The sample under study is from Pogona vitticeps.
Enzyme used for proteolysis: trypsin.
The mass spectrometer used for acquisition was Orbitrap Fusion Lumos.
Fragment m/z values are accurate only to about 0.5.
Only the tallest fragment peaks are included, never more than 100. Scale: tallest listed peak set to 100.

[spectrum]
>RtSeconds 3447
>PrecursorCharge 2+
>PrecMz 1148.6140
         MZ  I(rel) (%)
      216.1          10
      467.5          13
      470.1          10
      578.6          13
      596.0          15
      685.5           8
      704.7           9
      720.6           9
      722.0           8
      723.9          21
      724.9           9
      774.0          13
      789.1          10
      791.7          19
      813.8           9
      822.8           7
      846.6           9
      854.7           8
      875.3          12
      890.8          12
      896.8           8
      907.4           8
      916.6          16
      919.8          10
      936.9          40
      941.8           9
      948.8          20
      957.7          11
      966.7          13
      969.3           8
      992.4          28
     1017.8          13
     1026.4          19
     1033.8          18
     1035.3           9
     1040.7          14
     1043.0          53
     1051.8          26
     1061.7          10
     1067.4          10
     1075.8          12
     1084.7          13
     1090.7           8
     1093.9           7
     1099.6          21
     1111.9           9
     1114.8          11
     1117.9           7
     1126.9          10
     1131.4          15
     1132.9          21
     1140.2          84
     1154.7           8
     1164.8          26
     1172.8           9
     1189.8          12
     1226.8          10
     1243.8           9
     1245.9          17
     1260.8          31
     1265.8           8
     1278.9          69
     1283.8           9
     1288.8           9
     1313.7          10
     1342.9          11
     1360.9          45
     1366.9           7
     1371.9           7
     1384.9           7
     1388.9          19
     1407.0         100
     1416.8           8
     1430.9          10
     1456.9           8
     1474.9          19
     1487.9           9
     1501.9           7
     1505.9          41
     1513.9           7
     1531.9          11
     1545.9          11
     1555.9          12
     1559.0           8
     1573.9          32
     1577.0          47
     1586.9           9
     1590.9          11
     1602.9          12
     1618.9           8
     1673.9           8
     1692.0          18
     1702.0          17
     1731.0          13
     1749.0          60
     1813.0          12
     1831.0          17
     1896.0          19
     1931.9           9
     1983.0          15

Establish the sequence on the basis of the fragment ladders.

Precursor neutral mass is 2295.213 Da (m/z 1148.6140, charge state 2+).

y series read C-terminus first; origin at water plus a proton (19.018):
y(n) 822.8: +803.8 = a gap, not read here
y(n) 936.9: +114.1 = N
y(n) 1051.8: +114.9 = D
y(n) 1164.8: +113.0 = L/I
y(n) 1278.9: +114.1 = N
y(n) 1407.0: +128.1 = K/Q
y(n) 1505.9: +98.9 = V
y(n) 1577.0: +71.1 = A
y(n) 1692.0: +115.0 = D
y(n) 1749.0: +57.0 = G
y(n) 1896.0: +147.0 = F
y(n) 1983.0: +87.0 = S
From the final y ion to the whole peptide (MH+): 313.2 = a gap, not read here

b series (read from the N-terminus; start 1.007, a proton):
b(n) 720.6: +719.6 = a gap, not read here
b(n) 791.7: +71.1 = A
b(n) 890.8: +99.1 = V
b(n) 1132.9: +242.1 = a gap that may be E + L/I, or K/Q + N (this step gives no order)
b(n) 1245.9: +113.0 = L/I
b(n) 1360.9: +115.0 = D
b(n) 1474.9: +114.0 = N
b(n) 1573.9: +99.0 = V
b(n) 1702.0: +128.1 = K/Q
b(n) 1831.0: +129.0 = E
Mass difference, last b ion to MH+ minus H2O: 447.2 = a gap, not read here

From these steps alone: [gap 313.2]SFGDAV(K/Q)NLDNV(K/Q)E[gap 447.2]. Mass does not tell L from I, so L stands for either.

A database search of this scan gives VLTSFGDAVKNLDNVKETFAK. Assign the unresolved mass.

313.2: VLT, 313.200 by calculation
447.2: TFAK, 447.248 by calculation
Calculated mass 2295.211 Da; observed 2295.213 Da.

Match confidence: very high, 99%
Explained peaks: 822.8 = y7 | 936.9 = y8 +N | 1051.8 = y9 +D | 1164.8 = y10 +L | 1278.9 = y11 +N | 1407.0 = y12 +K | 1505.9 = y13 +V | 1577.0 = y14 +A | 789.1 = y14^2+ | 1692.0 = y15 +D | 846.6 = y15^2+ | 1749.0 = y16 +G | 875.3 = y16^2+ | 1896.0 = y17 +F | 948.8 = y17^2+ | 1983.0 = y18 +S | 992.4 = y18^2+ | 1043.0 = y19^2+ +T | 1099.6 = y20^2+ +L | 720.6 = b7 | 791.7 = b8 +A | 890.8 = b9 +V | 1132.9 = b11 +KN | 1245.9 = b12 +L | 1360.9 = b13 +D | 1474.9 = b14 +N | 1573.9 = b15 +V | 1702.0 = b16 +K | 1831.0 = b17 +E | 1388.9 = y12-H2O | 1487.9 = y13-H2O | 1559.0 = y14-H2O | 1114.8 = b11-H2O | 1342.9 = b13-H2O | 1456.9 = b14-H2O | 1555.9 = b15-H2O | 1813.0 = b17-H2O | 1033.8 = y19-H2O^2+ or y9-H2O